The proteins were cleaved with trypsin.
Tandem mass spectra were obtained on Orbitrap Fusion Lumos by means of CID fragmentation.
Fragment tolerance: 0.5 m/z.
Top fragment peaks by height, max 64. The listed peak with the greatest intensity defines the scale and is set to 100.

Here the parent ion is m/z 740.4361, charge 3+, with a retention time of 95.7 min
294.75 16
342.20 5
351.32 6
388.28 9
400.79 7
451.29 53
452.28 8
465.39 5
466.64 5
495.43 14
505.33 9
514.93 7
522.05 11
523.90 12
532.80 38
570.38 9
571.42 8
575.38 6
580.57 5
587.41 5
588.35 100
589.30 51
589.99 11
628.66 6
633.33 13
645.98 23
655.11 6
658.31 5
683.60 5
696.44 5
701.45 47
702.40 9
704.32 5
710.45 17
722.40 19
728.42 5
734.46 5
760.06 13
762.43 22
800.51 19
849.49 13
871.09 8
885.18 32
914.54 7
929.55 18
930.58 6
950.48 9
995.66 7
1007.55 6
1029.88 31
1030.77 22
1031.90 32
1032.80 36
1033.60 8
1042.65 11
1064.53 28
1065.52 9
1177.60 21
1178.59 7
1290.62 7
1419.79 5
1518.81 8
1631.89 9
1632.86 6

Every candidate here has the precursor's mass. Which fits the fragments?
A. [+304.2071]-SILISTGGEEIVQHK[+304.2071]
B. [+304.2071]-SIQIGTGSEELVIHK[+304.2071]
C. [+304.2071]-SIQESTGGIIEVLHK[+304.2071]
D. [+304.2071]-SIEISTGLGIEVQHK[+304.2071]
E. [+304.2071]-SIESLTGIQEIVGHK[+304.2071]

It's C: [+304.2071]-SIQESTGGIIEVLHK[+304.2071]. How many b and y ions does each candidate match? 9 for A, 18 for B, 25 for C, 7 for D and 7 for E.

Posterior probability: 99%
Peaks accounted for: y2^2 294.75 | y3^2 351.32 | y4^2 400.79 | y1 451.29 | y1+i 452.28 | y5^2 465.39 | b7-H2O^2 495.43 | b2 505.33 | y6^2 522.05 | b8-H2O^2 or y12-H2O^3 523.90 | b8^2 532.80 | y2-H2O 570.38 | y2 588.35 | b3 633.33 | b10^2 645.98 | y3 701.45 | y3+i 702.40 | b11^2 710.45 | b12^2 760.06 | b4 762.43 | y4 800.51 | b5 849.49 | b14^2 885.18 | y14^2 914.54 | y5 929.55 | y5+i 930.58 | b6 950.48 | b7 1007.55 | y6 1042.65 | b8 1064.53 | b8+i 1065.52 | b9 1177.60 | b9+i 1178.59 | b10 1290.62 | b11 1419.79 | b12 1518.81 | b13 1631.89 | b13+i 1632.86